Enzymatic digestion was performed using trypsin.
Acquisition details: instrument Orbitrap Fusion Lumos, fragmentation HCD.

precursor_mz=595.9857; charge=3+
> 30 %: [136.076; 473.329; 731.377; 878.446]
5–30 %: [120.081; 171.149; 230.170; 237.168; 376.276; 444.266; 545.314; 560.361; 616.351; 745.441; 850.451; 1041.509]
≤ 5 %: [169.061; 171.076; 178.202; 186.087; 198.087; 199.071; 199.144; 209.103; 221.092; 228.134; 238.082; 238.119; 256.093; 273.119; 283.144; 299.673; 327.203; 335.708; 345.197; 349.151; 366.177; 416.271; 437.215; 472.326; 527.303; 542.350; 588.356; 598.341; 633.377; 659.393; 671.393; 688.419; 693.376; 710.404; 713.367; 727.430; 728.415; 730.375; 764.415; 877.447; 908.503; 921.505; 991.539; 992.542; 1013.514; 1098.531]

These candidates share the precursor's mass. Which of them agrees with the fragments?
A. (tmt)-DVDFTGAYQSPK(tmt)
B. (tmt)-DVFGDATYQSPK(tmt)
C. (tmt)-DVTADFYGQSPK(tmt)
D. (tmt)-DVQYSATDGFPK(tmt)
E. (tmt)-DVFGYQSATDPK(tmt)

Answer: C

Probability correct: 0.99
Interpreted peaks:
b_5: 731.377
y_2: 473.329
b_6: 878.446
imm. Y: 136.076
y_1: 376.276
imm. F: 120.081
y_3: 560.361
y_5: 745.441
y_2++: 237.168
b_3: 545.314
whole tag: 230.170
b_4: 616.351
a_6: 850.451
b_2: 444.266
b_7: 1041.509
b_1: 345.197
b_8: 1098.531
y_5-NH3: 728.415
a_7: 1013.514
int(GQ): 186.087
y_4-NH3: 671.393
y_4: 688.419
y_3-H2O: 542.350
a_2: 416.271
b_3-H2O: 527.303
int(GQS): 273.119
int(YG): 221.092
a_4: 588.356
y_6: 908.503
b_5-H2O: 713.367
y_4-H2O++: 335.708
int(YGQ): 349.151
y_5-H2O: 727.430
b_4-H2O: 598.341